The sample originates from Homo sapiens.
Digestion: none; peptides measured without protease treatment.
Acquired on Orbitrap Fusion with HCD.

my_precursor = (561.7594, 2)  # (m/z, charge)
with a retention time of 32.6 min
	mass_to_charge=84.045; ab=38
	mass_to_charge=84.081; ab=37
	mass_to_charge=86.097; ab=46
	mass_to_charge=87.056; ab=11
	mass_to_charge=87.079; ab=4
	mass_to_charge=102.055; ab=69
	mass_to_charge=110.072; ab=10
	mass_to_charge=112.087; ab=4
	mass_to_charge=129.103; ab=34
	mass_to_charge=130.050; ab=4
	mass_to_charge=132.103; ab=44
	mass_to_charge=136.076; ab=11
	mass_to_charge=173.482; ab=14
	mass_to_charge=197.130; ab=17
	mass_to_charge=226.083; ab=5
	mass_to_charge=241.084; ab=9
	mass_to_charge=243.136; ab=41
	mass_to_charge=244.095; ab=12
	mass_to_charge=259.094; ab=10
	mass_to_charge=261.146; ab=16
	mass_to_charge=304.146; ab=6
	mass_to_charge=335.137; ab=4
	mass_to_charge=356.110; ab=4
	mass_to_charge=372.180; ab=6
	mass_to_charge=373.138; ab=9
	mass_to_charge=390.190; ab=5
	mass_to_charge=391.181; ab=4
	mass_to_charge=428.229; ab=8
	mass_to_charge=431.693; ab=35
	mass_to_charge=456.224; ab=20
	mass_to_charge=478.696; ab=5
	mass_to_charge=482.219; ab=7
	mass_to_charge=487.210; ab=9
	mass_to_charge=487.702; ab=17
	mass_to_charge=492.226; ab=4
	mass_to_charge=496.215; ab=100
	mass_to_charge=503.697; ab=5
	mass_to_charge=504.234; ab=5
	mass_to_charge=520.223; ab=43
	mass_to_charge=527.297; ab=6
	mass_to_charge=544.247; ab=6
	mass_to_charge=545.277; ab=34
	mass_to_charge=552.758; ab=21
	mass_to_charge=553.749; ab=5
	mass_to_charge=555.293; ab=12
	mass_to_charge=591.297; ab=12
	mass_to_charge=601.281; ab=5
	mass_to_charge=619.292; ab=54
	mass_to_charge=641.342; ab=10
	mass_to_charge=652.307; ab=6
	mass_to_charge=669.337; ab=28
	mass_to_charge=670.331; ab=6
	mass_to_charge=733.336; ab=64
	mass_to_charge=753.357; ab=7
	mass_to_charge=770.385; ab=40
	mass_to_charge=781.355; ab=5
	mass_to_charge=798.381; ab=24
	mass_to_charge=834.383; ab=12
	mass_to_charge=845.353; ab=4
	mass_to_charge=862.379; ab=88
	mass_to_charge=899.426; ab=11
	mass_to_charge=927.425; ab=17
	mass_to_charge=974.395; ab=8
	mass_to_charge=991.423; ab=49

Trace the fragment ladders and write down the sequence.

A neutral mass of 1121.504 Da follows from the precursor at m/z 561.7594 with charge 2+.

y series (read from the C-terminus; start 19.018, water plus a proton):
y1 132.103: +113.085 = L/I
y2 261.146: +129.043 = E
y3 390.190: +129.044 = E
y4 504.234: +114.044 = N
From the last y ion to the intact peptide (MH+): 618.28 = an open gap

b ions, from the N-terminus, starting at a proton (1.007):
b2 304.146: +303.139 = possibly M(+15.99) + R
b3 391.181: +87.035 = S
b4 520.223: +129.042 = E
b5 619.292: +99.069 = V
b6 733.336: +114.044 = N
b7 862.379: +129.043 = E
b8 991.423: +129.044 = E
Whole peptide (MH+, less water) minus the last b ion: 113.08 = L/I

What the steps support is [303.139 Da]SEVNEEL; they leave the rest open. Each L may be isoleucine.

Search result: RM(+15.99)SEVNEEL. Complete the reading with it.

303.139: RM(+15.99), 303.137 by calculation
The whole peptide comes to 1121.502 Da, against 1121.504 measured.

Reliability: 0.99
Ions assigned: immonium E-H2O at 84.045 | immonium L/I at 86.097 | immonium N at 87.056 | immonium E at 102.055 | immonium R-NH3 at 112.087 | y1 at 132.103 | NE-H2O internal at 226.083 | EE-H2O internal at 241.084 | y2-H2O at 243.136 | NE internal at 244.095 | EE internal at 259.094 | y2 at 261.146 | b2 at 304.146 | y3-H2O at 372.180 | NEE internal at 373.138 | y3 at 390.190 | b3 at 391.181 | b7^2 at 431.693 | b4-CH4SO at 456.224 | y4-NH3 at 487.210 | b8-NH3^2 at 487.702 | a4 at 492.226 | b8^2 at 496.215 | y4 at 504.234 | b4 at 520.223 | prec-H2O^2 at 552.758 | b5-CH4SO at 555.293 | a5 at 591.297 | b5-H2O at 601.281 | b5 at 619.292 | b6-CH4SO at 669.337 | b6 at 733.336 | b7-CH4SO at 798.381 | a7 at 834.383 | b7-NH3 at 845.353 | b7 at 862.379 | b8-CH4SO at 927.425 | b8-NH3 at 974.395 | b8 at 991.423